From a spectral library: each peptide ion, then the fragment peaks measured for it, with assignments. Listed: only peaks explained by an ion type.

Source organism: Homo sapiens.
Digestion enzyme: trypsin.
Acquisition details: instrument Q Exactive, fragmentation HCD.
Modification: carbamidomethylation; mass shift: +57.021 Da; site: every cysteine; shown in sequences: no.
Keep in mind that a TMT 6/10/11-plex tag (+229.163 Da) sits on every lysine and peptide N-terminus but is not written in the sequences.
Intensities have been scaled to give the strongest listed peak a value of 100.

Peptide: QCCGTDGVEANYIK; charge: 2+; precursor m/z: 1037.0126
230.170	90	cleaved tag
330.235	13	a1
358.229	37	b1
376.276	82	y1
489.358	14	y2
518.260	13	b2
650.289	10	a3
678.289	9	b3
766.466	31	y4
837.509	13	y5
951.388	100	b6
1008.409	32	b7
1028.498	16	prec-NH3++
1079.484	18	a8
1107.473	30	b8
1122.636	48	y8
1236.509	35	b9
1421.599	17	b11
Est. probability: 99%

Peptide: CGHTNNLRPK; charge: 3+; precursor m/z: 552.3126
230.170	83	cleaved tag
292.644	11	b3++
334.162	9	b4-H2O++
343.168	10	b4++
362.205	13	a1
371.760	6	y4++
376.276	31	y1
390.201	21	b1
391.184	9	b5-H2O++
400.191	9	b5++
420.269	8	y5-NH3++
447.221	13	b2
448.205	6	b6-H2O++
448.700	7	b6-NH3++
457.211	27	b6++
473.328	100	y2
477.291	5	y6-NH3++
546.637	13	prec-NH3+++
556.286	15	a3
584.282	17	b3
591.805	11	b8++
604.859	6	y8++
605.357	7	y8++ isotope
612.402	16	y3-NH3
633.367	14	y9++
799.375	4	b5
913.416	9	b6
953.572	5	y6-NH3
1026.501	7	b7
1071.643	7	y7
Est. probability: 99%

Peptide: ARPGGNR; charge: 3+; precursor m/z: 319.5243
155.081	9	internal-PG
158.092	11	y1-NH3
175.119	47	y1
212.103	10	internal-PGG
229.158	40	b2++
230.170	84	cleaved tag
250.632	29	y5++
272.135	10	y2-NH3
273.212	13	a1
289.162	34	y2
301.207	42	b1
328.681	7	y6++
346.183	16	y3
386.178	8	y4-NH3
391.727	15	b6++
403.204	87	y4
440.282	49	b2-NH3
483.233	12	y5-NH3
500.258	100	y5
Est. probability: 99%

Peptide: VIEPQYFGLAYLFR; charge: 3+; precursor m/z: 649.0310
120.081	29	imm. F
136.076	60	imm. Y
143.118	2	internal-GL-CO
158.092	5	y1-NH3
171.113	4	internal-GL
175.119	15	y1
198.124	2	internal-PQ-CO
205.098	3	internal-FG
207.113	3	internal-AY-CO
226.119	18	internal-PQ
230.170	14	cleaved tag
233.165	4	internal-LF-CO
235.108	6	internal-AY
242.150	8	internal-GLA
249.160	3	internal-YL-CO
261.160	2	internal-LF
277.154	3	internal-YL
283.144	7	internal-YF-CO
301.244	13	a1
305.161	10	y2-NH3
311.140	3	internal-YF
318.181	4	internal-FGL
322.188	7	y2
329.239	32	b1
348.192	5	internal-LAY
368.161	4	internal-YFG
389.219	2	internal-FGLA
405.214	4	internal-GLAY
414.328	4	a2
418.245	5	y3-NH3
435.272	6	y3
442.323	33	b2
543.371	11	a3
553.355	3	b3-H2O
571.365	100	b3
581.308	2	y4-NH3
598.335	15	y4
668.418	10	b4
669.372	19	y5
768.482	12	a5
778.469	2	b5-H2O
782.457	7	y6
796.477	49	b5
822.450	2	y7-NH3
839.478	39	y7
931.546	4	a6
942.517	2	b6-NH3
959.541	7	b6
986.546	19	y8
1149.609	11	y9
1163.630	3	b8
Est. probability: 99%